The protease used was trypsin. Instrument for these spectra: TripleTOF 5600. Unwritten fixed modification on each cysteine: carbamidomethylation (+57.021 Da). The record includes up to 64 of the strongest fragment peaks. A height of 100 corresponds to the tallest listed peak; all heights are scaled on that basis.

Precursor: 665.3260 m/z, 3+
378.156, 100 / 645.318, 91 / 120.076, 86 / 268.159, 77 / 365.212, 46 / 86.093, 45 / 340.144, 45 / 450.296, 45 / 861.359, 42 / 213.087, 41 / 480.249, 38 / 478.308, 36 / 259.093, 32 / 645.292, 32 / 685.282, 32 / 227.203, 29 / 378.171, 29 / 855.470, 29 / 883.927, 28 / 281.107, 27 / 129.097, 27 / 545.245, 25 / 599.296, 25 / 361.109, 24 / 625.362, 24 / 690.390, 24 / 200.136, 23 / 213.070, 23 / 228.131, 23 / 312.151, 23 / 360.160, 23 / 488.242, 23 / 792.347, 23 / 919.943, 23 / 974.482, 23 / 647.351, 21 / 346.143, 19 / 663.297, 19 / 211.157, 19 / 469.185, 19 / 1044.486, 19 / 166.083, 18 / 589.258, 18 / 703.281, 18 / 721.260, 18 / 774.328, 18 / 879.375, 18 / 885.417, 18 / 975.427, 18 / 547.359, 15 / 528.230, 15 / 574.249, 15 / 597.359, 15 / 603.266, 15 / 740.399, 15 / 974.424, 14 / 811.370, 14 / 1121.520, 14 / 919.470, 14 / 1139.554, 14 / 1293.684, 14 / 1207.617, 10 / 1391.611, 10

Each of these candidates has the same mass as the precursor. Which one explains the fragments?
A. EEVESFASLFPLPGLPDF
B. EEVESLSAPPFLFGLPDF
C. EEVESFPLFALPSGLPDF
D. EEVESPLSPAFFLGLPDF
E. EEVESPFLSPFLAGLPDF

Choice A, EEVESFASLFPLPGLPDF.

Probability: 99%
Assignments: 166.08: y1 | 259.09: b2 | 281.11: y2 | 340.14: b3-H2O | 360.16: y3-H2O | 378.17: y3 | 469.19: b4-H2O | 478.31: int. PLPGL | 480.25: int. PGLPD | 574.25: b5 | 645.32: y6 | 703.28: b6-H2O | 740.40: y7-H2O | 774.33: b7-H2O | 792.35: b7 | 855.47: y8 | 861.36: b8-H2O | 879.38: b8 | 974.42: b9-H2O | 1121.52: b10-H2O | 1139.55: b10